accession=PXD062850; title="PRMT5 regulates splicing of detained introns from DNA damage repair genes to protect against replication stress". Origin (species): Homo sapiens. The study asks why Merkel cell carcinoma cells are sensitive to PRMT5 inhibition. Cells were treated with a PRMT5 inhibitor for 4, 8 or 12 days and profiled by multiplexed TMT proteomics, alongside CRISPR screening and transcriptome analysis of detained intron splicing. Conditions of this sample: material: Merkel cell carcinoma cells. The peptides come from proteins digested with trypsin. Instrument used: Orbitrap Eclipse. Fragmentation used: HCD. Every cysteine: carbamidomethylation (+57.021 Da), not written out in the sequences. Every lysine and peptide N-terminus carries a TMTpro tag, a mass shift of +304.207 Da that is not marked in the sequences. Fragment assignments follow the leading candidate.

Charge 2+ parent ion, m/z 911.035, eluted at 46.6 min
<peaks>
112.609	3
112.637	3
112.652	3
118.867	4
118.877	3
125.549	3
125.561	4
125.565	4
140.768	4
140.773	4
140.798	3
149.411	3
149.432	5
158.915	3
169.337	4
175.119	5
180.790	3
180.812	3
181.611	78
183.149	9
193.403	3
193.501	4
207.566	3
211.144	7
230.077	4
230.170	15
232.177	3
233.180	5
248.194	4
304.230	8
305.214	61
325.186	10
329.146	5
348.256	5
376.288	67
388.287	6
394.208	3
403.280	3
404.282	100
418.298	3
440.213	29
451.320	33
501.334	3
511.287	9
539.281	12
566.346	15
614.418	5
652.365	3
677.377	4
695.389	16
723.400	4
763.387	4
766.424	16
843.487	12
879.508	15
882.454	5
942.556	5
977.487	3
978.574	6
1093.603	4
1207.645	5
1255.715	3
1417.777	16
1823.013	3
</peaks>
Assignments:
- y_1 +K, 451.320
- y_2 +D, 566.346
- y_3 +E, 695.389
- y_4 +A, 766.424
- y_5 +L, 879.508
- y_6 +V, 978.574
- y_7 +D, 1093.603
- y_8 +N, 1207.645
- y_10 +PI, 1417.777
- b_1 +V, 404.282
- b_2 +P, 501.334
- b_3 +I, 614.418
- b_5 +ND, 843.487
- b_6 +V, 942.556
- b_9 +LAE, 1255.715
- y_3-H2O, 677.377
- a_1, 376.288
- internal PI-CO, 183.149
- internal PI, 211.144
- internal ND, 230.077
- internal PIN, 325.186
- internal NDV, 329.146
- internal PIND, 440.213
- internal PINDV, 539.281
- internal PINDVL, 652.365
- whole tag, 305.214
Rank 1: VPINDVLAEDK, probability 99%
PTMs: only the fixed ones
Calculated mass: 1820.0541 Da
Share of listed intensity explained: 67%
Bonds covered: 10 of 10
From protein: Small ribosomal subunit protein mS22 (MRPS22, P82650)
Protein's organism: Homo sapiens
Order taken from the database: none